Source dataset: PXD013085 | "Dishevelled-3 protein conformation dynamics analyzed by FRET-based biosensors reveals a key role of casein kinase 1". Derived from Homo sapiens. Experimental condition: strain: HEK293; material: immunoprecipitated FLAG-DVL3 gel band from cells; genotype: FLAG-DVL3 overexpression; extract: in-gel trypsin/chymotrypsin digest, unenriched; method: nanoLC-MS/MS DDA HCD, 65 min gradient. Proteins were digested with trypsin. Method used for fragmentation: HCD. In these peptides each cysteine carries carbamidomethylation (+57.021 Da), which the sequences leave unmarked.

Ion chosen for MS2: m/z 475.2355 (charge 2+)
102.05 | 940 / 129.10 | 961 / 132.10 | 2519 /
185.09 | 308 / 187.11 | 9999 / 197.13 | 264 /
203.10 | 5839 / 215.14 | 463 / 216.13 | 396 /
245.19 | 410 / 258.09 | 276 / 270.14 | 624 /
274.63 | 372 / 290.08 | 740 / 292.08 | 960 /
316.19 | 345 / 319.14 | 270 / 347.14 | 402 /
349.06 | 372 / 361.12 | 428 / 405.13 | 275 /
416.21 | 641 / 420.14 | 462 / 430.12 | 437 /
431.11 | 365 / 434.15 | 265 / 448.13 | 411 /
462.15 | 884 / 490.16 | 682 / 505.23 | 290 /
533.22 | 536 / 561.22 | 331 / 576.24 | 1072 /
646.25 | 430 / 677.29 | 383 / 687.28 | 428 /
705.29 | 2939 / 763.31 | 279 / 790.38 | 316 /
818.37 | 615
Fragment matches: 132.10 is y1 | 245.19 is y2 | 216.13 is b2 | 416.21 is b4 | 576.24 is b5 | 705.29 is b6 | 818.37 is b7 | 270.14 is b3-17 | 687.28 is b6-18 | 677.29 is a6 | 361.12 is int. AEC | 490.16 is int. AECE | 102.05 is imm. E
Interpretation: SKAECEIL - secure, 99%
Elemental formula: C39H68N10O15S; Explained intensity: 31%; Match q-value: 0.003; Protein: Heterogeneous nuclear ribonucleoprotein U-like protein 1 (HNRNPUL1, Q9BUJ2); Taxon: Homo sapiens; Neutral mass: 948.456 Da; Specificity: one end was not made by the enzyme; Stretches of unproven order: S1-K2, A3-E4